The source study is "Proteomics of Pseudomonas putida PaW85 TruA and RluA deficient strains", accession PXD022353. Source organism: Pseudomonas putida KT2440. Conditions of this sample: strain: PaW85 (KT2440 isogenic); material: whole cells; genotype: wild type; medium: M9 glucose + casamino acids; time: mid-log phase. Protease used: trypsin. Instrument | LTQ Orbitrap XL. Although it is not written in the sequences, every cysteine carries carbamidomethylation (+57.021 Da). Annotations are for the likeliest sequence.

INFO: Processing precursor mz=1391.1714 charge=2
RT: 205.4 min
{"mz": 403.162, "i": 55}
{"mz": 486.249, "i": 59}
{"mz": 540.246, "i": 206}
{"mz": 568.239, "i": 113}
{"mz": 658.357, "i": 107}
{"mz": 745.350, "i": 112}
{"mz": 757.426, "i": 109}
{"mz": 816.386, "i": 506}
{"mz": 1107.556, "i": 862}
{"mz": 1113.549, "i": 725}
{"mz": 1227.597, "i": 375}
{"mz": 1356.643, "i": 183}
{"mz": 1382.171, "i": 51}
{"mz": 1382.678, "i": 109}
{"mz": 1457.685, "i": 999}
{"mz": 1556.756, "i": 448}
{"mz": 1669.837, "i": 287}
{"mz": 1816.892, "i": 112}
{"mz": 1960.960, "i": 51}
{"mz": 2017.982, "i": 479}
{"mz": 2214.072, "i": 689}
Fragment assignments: 486.249 y4; 745.350 y6 +MQ; 816.386 y7 +A; 1113.549 y10 +PTV; 1227.597 y11 +N; 1356.643 y12 +E; 1457.685 y13 +T; 1556.756 y14 +V; 1669.837 y15 +L; 1816.892 y16 +F; 1960.960 y18 +GS; 2017.982 y19 +G; 1107.556 y21²⁺ +PV; 568.239 b5; 403.162 b4-H2O; 540.246 a5; 1382.171 precursor-H2O²⁺; 1382.678 precursor-H2O²⁺ iso1
Rank 1: EYAGFPVGGSFLVTENPTVAMQHMAK (prob. 99%)
Elemental formula: C125H189N31O37S2; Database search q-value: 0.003; Protein match: Probable malate:quinone oxidoreductase 2 (mqo2, Q88NF9); Residues: 265-290; Species: Pseudomonas putida